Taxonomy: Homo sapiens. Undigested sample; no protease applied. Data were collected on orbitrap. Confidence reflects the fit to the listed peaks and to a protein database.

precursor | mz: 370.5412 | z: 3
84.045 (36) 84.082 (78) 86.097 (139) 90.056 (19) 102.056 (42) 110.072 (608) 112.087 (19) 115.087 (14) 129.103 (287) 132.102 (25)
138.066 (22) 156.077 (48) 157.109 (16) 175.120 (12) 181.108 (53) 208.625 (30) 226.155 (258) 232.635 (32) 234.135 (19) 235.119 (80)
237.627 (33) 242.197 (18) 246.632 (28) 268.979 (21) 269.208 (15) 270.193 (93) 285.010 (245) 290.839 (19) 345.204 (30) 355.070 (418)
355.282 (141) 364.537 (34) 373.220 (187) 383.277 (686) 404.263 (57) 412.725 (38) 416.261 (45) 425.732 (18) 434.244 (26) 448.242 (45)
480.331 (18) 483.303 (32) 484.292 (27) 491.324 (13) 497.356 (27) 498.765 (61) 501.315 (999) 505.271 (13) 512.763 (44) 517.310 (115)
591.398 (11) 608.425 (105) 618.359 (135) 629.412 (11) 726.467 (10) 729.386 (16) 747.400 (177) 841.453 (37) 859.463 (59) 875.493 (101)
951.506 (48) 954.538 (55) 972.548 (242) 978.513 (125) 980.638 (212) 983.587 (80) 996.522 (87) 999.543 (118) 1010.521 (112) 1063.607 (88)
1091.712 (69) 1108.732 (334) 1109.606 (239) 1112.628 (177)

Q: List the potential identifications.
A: HPKETTRQL
Reliability: 99%
Lower-ranked matches: none

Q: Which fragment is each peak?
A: 132.102 (y1 +L); 416.261 (y3 +RQ); 517.310 (y4 +T); 618.359 (y5 +T); 747.400 (y6 +E); 875.493 (y7 +K); 972.548 (y8 +P); 235.119 (b2 +HP); 246.632 (b4^2+ +KE); 425.732 (b7^2+ +TTR); 978.513 (b8 +Q); 729.386 (y6-H2O); 954.538 (y8-H2O); 345.204 (b3-H2O); 237.627 (b4-H2O^2+); 364.537 (parent-H2O^3+); 1109.606 (parent); 84.045 (E-H2O immonium); 84.082 (K-NH3 immonium); 86.097 (L/I immonium); 102.056 (E immonium); 110.072 (H immonium); 112.087 (R-NH3 immonium)
Likely also present: RILPKPTRK/3 at m/z 370.25, with 270.193 (b2); 383.277 (b3); 404.263 (y3); 480.331 (b4); 501.315 (y4); 608.425 (b5); 629.412 (y5); 726.467 (y6)